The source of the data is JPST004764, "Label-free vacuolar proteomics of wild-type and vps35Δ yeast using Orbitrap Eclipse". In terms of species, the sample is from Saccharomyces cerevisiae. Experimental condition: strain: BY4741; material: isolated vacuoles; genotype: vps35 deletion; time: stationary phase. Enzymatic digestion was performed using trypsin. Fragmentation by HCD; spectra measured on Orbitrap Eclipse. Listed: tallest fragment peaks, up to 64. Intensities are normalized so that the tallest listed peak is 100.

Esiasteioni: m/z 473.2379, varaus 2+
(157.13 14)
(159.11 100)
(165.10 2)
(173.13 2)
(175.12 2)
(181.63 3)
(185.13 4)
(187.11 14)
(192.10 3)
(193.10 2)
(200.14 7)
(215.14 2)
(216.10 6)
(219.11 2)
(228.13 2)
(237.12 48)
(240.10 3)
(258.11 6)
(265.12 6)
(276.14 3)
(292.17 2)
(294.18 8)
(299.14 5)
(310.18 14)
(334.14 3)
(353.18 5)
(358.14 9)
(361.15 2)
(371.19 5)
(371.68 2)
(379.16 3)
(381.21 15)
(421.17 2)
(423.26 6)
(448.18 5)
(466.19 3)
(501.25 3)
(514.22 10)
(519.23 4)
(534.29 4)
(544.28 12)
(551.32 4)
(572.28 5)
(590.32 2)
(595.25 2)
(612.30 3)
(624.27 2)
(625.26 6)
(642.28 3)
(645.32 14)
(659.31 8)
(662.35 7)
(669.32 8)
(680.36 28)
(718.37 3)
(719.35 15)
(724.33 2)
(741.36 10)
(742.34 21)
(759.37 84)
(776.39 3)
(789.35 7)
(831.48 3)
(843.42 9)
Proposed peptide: SVNTYSFK (confidence 0.99)
Modified residues: none; Elemental formula: C43H64N10O14; Calculated monoisotopic mass: 944.4603 Da; Precursor mass error: +1.0 ppm; Matched intensity: 57%; Backbone bonds with an ion: 5 of 7; From protein: Heat shock protein 70 homolog LHS1 (LHS1, P36016); Position in protein: 448-455; Taxon: Saccharomyces cerevisiae; Order not fixed by the main ion series: S1-V2, F7-K8
Assigned peaks: a2 159.11 | y6 759.37 | internal TY-28 237.12 | y6-17 742.34 | y3 381.21 | b2 187.11 | y5 645.32 | y4 544.28 | y6-18 741.36 | y2 294.18 | internal NT 216.10 | internal TY 265.12 | internal NTYS 466.19 | internal NTY 379.16 | internal NTY-18 361.15 | y6-17^2+ 371.68